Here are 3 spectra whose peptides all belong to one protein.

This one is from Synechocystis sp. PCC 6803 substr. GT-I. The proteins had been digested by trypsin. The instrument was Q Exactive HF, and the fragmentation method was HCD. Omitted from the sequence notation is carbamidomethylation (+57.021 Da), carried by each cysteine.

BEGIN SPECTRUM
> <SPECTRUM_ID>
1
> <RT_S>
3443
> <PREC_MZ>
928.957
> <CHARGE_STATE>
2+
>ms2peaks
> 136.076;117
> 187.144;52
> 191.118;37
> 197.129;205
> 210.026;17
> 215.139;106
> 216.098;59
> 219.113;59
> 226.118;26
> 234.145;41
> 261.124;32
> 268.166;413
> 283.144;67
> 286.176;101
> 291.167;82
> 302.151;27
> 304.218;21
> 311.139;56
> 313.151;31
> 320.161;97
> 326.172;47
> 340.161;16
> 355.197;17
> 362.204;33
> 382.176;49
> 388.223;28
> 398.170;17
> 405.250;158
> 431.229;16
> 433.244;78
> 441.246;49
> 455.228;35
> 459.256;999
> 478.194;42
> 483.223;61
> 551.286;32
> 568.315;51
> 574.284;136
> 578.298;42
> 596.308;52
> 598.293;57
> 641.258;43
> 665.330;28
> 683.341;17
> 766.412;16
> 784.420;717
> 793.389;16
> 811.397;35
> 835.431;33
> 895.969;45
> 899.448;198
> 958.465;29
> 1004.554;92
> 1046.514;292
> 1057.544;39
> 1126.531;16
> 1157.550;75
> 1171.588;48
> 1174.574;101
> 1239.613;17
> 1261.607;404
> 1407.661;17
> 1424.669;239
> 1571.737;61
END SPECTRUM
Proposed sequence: LTAFYSQFDPLDPAGSK (99%)
Ions assigned:
| m/z | ion |
|---|---|
| 234.145 | y2 |
| 291.167 | y3 |
| 362.204 | y4 |
| 459.256 | y5 |
| 574.284 | y6 |
| 784.420 | y8 |
| 899.448 | y9 |
| 1046.514 | y10 |
| 1174.574 | y11 |
| 1261.607 | y12 |
| 1424.669 | y13 |
| 1571.737 | y14 |
| 215.139 | b2 |
| 286.176 | b3 |
| 433.244 | b4 |
| 596.308 | b5 |
| 683.341 | b6 |
| 811.397 | b7 |
| 958.465 | b8 |
| 441.246 | y5-18 |
| 766.412 | y8-18 |
| 1157.550 | y11-17 |
| 197.129 | b2-18 |
| 268.166 | b3-18 |
| 578.298 | b5-18 |
| 665.330 | b6-18 |
| 793.389 | b7-18 |
| 187.144 | a2 |
| 405.250 | a4 |
| 568.315 | a5 |
| 191.118 | internal AF-28 |
| 216.098 | internal SQ |
| 219.113 | internal AF |
| 226.118 | internal PAG |
| 283.144 | internal FY-28 |
| 302.151 | internal TAF-18 |
| 311.139 | internal FY |
| 313.151 | internal PAGS |
| 320.161 | internal TAF |
| 326.172 | internal DPL |
| 382.176 | internal AFY |
| 398.170 | internal FYS |
| 478.194 | internal SQFD |
| 483.223 | internal TAFY |
| 551.286 | internal PLDPAG |
| 136.076 | imm. Y |

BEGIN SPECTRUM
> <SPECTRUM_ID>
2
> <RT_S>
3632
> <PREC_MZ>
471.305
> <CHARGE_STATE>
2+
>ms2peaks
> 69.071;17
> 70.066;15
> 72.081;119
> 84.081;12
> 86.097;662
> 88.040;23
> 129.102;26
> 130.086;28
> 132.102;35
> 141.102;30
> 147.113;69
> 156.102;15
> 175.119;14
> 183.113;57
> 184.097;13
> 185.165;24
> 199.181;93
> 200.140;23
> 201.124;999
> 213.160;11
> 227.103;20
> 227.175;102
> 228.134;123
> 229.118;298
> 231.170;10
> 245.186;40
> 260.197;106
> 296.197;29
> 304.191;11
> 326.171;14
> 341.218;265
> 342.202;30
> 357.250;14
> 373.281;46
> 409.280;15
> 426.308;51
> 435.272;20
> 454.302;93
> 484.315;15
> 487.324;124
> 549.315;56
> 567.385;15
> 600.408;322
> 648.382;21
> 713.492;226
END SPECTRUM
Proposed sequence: DLILNILK (99%)
Ions assigned:
| m/z | ion |
|---|---|
| 147.113 | y1 |
| 260.197 | y2 |
| 373.281 | y3 |
| 487.324 | y4 |
| 600.408 | y5 |
| 713.492 | y6 |
| 357.250 | y6^2 |
| 229.118 | b2 |
| 342.202 | b3 |
| 129.102 | y1-18 |
| 130.086 | y1-17 |
| 88.040 | a1 |
| 201.124 | a2 |
| 199.181 | internal LI-28 |
| 200.140 | internal LN-28 |
| 227.175 | internal LI |
| 228.134 | internal LN |
| 341.218 | internal ILN |
| 454.302 | internal LILN |
| 84.081 | imm. K-17 |
| 86.097 | imm. L/I |

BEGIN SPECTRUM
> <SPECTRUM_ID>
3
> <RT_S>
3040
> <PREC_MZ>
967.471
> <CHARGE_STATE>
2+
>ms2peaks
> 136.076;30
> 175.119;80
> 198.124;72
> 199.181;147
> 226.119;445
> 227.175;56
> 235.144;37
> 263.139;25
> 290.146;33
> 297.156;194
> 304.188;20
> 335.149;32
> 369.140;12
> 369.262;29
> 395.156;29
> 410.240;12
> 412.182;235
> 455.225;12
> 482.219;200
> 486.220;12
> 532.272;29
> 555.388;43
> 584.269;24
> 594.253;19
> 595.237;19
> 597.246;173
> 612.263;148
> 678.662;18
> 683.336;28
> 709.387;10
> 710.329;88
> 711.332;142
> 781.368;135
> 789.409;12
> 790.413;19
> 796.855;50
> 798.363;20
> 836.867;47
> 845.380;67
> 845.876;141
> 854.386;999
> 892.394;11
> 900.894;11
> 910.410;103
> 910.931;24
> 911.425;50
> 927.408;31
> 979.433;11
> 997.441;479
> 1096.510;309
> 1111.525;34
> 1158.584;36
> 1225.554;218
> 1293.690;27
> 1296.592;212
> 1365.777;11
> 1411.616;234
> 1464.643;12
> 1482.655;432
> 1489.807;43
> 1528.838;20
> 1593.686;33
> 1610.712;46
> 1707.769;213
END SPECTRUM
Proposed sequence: IIPQADAEVSEAIDFCR (99%)
Ions assigned:
| m/z | ion |
|---|---|
| 175.119 | y1 |
| 335.149 | y2 |
| 482.219 | y3 |
| 597.246 | y4 |
| 710.329 | y5 |
| 781.368 | y6 |
| 910.410 | y7 |
| 997.441 | y8 |
| 1096.510 | y9 |
| 1225.554 | y10 |
| 1296.592 | y11 |
| 1411.616 | y12 |
| 1482.655 | y13 |
| 1610.712 | y14 |
| 1707.769 | y15 |
| 854.386 | y15^2 |
| 910.931 | y16^2 |
| 227.175 | b2 |
| 709.387 | b7 |
| 892.394 | y7-18 |
| 979.433 | y8-18 |
| 1464.643 | y13-18 |
| 1593.686 | y14-17 |
| 796.855 | y14-18^2 |
| 845.380 | y15-18^2 |
| 845.876 | y15-17^2 |
| 199.181 | a2 |
| 198.124 | internal PQ-28 |
| 226.119 | internal PQ |
| 297.156 | internal PQA |
| 410.240 | internal IPQA |
| 412.182 | internal PQAD |
| 612.263 | internal PQADAE |
| 911.425 | y16^2 iso1 |

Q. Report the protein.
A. L-glutamate gamma-semialdehyde dehydrogenase (putA, P74275).

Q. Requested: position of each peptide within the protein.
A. LTAFYSQFDPLDPAGSK (209-225), DLILNILK (257-264), IIPQADAEVSEAIDFCR (590-606).

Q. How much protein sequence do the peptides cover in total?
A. Of 990 residues, they cover 42 (4%).